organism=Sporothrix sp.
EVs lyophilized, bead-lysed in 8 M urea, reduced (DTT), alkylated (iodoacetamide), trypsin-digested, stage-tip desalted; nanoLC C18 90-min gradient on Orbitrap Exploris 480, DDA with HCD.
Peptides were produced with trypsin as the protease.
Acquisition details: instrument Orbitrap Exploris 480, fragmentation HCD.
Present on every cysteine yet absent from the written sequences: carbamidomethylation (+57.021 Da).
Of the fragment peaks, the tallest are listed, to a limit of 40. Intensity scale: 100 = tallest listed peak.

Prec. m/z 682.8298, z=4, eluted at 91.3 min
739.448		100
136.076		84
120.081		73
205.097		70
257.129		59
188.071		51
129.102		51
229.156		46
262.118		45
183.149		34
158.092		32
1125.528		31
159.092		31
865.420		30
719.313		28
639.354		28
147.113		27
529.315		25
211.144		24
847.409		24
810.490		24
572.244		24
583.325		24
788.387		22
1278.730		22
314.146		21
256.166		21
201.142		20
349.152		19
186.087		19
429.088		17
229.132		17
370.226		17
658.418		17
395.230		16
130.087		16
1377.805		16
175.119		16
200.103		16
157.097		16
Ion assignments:
147.113 → y(1) +K
788.387 → y(14)^2+
572.244 → b(4)
719.313 → b(5) +F
129.102 → y(1)-18
130.087 → y(1)-17
229.156 → y(2)-17
865.420 → y(7)-17
120.081 → immonium F
136.076 → immonium Y
Proposed peptide: [Carbamyl]-HYLDFLSAYSAVNQGHCHPELVK [doubtful]
Measured neutral mass: 2727.290 Da